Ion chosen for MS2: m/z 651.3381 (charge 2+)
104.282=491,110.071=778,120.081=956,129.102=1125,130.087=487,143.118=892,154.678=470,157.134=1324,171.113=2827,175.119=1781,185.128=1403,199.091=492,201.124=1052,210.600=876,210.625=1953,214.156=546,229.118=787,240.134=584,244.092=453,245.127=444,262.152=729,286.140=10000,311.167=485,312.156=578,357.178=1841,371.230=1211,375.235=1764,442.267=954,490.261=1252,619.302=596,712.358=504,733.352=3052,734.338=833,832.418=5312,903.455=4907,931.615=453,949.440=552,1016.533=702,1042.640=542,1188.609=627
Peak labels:
175.119: y1 +R
262.152: y2 +S
375.235: y3 +L
490.261: y4 +D
619.302: y5 +E
733.352: y6 +N
832.418: y7 +V
903.455: y8 +A
1016.533: y9 +L
171.113: b2 +LG
286.140: b3 +D
245.127: y2-NH3
143.118: a2
157.134: internal-LA-CO
185.128: internal-LA
201.124: internal-LS
229.118: internal-DL
244.092: internal-NE
357.178: internal-GDLA
Peptide call: LGDLAVNEDLSR - 0.99
Modified residues: none
Chemical formula: C54H92N16O21
Mass error: -0.5 ppm
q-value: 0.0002
Source protein: ATP-dependent protease ATPase subunit HslU (hslU, Q0KF69)
Position in protein: 429-440
Taxon: Cupriavidus necator
Neutral mass: 1300.662 Da

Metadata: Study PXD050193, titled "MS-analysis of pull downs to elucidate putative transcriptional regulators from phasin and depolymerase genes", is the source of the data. Sample: Cupriavidus necator H16. Sample conditions: strain: Re2058/pCB113 (derived from H16); material: promoter pull-down eluate from crude protein extract; medium: mineral salts medium with canola oil and urea; treatment: promoter DNA pull-down. Digestion enzyme: trypsin. Data were collected on Q Exactive HF. Multiply charged fragments may be listed at their singly charged m/z, since the data were charge-deconvoluted.